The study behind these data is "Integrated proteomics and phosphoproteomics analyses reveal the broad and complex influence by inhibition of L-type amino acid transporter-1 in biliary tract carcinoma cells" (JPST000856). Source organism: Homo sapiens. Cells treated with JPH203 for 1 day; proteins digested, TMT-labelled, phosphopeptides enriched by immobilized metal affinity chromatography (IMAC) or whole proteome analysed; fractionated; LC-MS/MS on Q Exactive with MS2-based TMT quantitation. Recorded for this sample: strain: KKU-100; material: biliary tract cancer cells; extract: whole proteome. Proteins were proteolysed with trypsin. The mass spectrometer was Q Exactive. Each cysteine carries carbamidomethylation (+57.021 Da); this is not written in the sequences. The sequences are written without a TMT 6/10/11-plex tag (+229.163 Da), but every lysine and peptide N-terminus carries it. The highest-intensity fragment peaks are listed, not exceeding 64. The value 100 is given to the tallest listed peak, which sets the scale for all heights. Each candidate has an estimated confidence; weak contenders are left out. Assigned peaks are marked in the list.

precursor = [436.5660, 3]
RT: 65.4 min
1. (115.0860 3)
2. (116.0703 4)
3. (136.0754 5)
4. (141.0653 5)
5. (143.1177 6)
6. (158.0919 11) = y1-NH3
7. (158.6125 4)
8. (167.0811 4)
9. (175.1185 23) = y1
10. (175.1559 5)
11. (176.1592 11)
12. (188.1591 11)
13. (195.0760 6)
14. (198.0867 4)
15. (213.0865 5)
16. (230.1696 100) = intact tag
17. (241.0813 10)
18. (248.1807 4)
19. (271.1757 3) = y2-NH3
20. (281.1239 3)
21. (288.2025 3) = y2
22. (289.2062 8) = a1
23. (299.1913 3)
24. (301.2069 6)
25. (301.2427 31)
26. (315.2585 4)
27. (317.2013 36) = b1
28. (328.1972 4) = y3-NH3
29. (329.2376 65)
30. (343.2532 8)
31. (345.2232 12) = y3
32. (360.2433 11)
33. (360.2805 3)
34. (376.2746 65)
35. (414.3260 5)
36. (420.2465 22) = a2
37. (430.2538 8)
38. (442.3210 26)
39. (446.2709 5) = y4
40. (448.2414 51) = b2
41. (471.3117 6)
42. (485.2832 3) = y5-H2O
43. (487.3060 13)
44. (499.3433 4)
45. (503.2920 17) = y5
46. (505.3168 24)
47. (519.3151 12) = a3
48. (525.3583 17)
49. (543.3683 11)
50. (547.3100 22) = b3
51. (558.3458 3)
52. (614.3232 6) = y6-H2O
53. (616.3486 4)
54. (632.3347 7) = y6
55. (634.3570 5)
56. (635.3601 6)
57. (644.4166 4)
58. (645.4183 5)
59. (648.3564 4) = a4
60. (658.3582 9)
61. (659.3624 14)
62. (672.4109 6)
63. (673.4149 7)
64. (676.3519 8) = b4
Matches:
* SMVEEGTGLR 0.99
Precursor mass error: +0.6 ppm | Explained intensity: 44% | Backbone bonds with an ion: 9 of 9